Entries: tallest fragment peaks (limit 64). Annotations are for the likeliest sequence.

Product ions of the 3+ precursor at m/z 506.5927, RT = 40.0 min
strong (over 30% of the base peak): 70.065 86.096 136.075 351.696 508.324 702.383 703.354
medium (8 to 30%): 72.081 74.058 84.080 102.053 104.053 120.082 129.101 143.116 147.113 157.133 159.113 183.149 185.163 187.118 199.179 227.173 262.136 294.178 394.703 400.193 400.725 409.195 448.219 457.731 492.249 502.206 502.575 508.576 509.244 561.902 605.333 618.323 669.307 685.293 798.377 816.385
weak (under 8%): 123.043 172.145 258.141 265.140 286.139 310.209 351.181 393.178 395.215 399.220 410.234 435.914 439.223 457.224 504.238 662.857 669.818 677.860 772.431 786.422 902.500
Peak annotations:
147.113 y1
262.136 y2
393.178 y3
492.249 y4
605.333 y5
702.383 y6
351.696 y6(2+)
902.500 y8
677.860 y12(2+)
816.385 b7
457.224 b8(2+)
129.101 y1-H2O
685.293 b6-H2O
798.377 b7-H2O
448.219 b8-H2O(2+)
310.209 int(PIV)
70.065 immonium P
72.081 immonium V
84.080 immonium K-NH3
86.096 immonium L/I
104.053 immonium M
136.075 immonium Y
Peptide candidates: {"YSDHISLPIVMDK": "99%"}
Mods: none
Formula: C68H108N16O21S
Mass error: -2.2 ppm
Bonds covered: 8 of 12
Source protein: Chaperone protein HtpG (htpG, G4SUC0)
Species: Methylotuvimicrobium alcaliphilum
Order not fixed by the main ion series: S2-I5, S6-L7

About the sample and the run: Sample organism: Methylotuvimicrobium alcaliphilum 20Z. The sample: material: cells; medium: Pi medium with methane. The enzyme used for digestion was trypsin. Run on 6550 iFunnel Q-TOF LC/MS.